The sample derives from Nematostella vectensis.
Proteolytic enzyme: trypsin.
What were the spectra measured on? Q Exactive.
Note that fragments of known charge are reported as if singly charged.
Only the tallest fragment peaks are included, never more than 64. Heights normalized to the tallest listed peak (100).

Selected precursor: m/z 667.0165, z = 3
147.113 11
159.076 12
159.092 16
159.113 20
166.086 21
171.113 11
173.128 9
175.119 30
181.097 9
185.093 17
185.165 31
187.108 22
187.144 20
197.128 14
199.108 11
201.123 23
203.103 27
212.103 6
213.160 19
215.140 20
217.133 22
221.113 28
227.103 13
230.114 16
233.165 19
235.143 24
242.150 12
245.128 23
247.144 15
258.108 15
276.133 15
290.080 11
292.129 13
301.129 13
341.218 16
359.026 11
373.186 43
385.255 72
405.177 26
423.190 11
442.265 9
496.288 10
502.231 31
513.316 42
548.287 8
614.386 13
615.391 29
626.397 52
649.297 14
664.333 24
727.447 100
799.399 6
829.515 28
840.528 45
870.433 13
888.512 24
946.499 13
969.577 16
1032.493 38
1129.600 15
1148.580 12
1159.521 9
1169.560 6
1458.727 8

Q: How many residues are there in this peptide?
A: Peptide length = 17 residues.

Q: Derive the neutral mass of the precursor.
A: Evaluating 3 × (m/z − 1.00728) gives 1998.028 Da.

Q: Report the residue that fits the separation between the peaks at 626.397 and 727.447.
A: Spacing 101.050 -> threonine (T), residue mass 101.048.

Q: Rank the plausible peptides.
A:
1) IVQTPEMAC(+57.02)ELTLQPIR | confident, 99%

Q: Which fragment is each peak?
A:
175.119 y1
385.255 y3
513.316 y4
626.397 y5
727.447 y6
840.528 y7
969.577 y8
1129.600 y9
213.160 b2
341.218 b3
442.265 b4
799.399 b7
870.433 b8
1159.521 b10
496.288 y4-NH3
185.165 a2